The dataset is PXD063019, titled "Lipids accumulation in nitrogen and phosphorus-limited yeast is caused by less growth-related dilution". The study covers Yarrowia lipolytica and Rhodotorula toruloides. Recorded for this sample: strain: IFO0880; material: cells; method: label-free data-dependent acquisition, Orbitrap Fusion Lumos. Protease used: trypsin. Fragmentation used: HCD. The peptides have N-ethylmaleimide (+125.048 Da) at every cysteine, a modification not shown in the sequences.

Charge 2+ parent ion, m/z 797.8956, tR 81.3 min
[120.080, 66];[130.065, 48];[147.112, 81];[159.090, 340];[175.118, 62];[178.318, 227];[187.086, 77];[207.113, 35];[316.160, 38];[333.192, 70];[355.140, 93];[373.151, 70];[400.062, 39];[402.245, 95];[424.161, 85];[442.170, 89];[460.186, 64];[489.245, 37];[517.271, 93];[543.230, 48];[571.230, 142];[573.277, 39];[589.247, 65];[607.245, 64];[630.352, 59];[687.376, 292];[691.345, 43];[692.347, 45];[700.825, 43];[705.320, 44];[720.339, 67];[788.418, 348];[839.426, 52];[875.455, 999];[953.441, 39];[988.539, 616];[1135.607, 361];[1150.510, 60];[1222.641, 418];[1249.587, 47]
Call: EGWSFLSTGLDVQR (near certain)
Theoretical neutral mass: 1593.7787 Da; Mass error: -1.3 ppm; Observed mass: 1593.777 Da
Labelled peaks:
875.455  y8
988.539  y9
1222.641  y11
1135.607  y10
788.418  y7
159.090  imm(W)
687.376  y6
402.245  y3
517.271  y4
355.140  b3-H2O
442.170  b4-H2O
373.151  b3
720.339  b6
120.080  imm(F)
589.247  b5-H2O
460.186  b4
607.245  b5
175.118  y1
630.352  y5